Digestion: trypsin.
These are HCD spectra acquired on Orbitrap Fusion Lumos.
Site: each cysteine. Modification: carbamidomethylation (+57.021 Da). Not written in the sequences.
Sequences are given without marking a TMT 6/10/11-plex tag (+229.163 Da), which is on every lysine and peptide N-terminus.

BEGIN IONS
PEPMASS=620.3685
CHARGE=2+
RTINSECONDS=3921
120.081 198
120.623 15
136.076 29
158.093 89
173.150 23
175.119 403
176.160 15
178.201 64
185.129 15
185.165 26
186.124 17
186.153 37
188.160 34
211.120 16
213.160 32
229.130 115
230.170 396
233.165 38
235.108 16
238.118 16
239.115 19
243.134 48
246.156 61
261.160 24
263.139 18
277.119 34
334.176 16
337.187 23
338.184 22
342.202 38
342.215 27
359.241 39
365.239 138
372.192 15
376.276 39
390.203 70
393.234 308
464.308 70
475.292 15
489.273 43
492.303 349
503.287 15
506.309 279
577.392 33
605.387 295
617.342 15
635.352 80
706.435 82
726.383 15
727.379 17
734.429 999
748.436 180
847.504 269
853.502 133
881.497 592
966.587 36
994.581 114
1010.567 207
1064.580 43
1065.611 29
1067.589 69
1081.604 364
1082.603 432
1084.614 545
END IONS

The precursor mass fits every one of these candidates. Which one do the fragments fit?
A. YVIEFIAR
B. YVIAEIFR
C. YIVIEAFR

YVIEFIAR, labeled A.

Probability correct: 99%
Identified fragments: 175.119 -> y1 +R, 246.156 -> y2 +A, 359.241 -> y3 +I, 506.309 -> y4 +F, 635.352 -> y5 +E, 748.436 -> y6 +I, 847.504 -> y7 +V, 393.234 -> b1 +Y, 492.303 -> b2 +V, 605.387 -> b3 +I, 734.429 -> b4 +E, 881.497 -> b5 +F, 994.581 -> b6 +I, 1065.611 -> b7 +A, 158.093 -> y1-NH3, 229.130 -> y2-NH3, 342.215 -> y3-NH3, 617.342 -> y5-H2O, 365.239 -> a1, 464.308 -> a2, 577.392 -> a3, 706.435 -> a4, 853.502 -> a5, 966.587 -> a6, 185.129 -> IA internal, 185.165 -> VI-CO internal, 213.160 -> VI internal, 233.165 -> FI-CO internal, 243.134 -> IE internal, 261.160 -> FI internal, 277.119 -> EF internal, 342.202 -> VIE internal, 372.192 -> IEF-H2O internal, 390.203 -> IEF internal, 489.273 -> VIEF internal, 503.287 -> IEFI internal, 120.081 -> immonium F, 136.076 -> immonium Y, 230.170 -> intact tag